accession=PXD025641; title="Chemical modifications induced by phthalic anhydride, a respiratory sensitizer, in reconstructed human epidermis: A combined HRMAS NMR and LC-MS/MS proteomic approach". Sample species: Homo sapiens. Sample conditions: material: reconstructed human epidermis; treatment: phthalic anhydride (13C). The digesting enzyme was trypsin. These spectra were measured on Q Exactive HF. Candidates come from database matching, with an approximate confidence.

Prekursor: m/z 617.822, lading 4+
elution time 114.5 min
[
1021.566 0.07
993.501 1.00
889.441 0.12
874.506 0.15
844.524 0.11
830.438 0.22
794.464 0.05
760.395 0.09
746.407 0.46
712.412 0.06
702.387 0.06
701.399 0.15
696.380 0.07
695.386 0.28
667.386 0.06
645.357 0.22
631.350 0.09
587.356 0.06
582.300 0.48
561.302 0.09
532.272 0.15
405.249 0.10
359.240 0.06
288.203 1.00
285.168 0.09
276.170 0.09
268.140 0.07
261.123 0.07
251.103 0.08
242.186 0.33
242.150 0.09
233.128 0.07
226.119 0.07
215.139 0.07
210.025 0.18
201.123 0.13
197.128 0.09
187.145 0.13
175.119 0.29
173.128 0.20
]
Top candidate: [Gln->pyro-Glu]-QRPSEIKDYSPYFKTIEDLR
ID confidence: 90%
Mods: cyclisation to pyroglutamate on the N-terminus; Theoretical neutral mass: 2467.2383 Da; Intensity explained: 33%; Bond coverage: 8 of 19; Protein: Keratin, type I cytoskeletal 16 (KRT16, P08779); Precursor neutral mass: 2467.259 Da; Residues whose order the peaks leave open: Q1-R2, P3-Y12, E17-D18
Fragment ions:
175.119: y1
288.203: y2
532.272: y4
645.357: y5
746.407: y6
874.506: y7
1021.566: y8
268.140: b2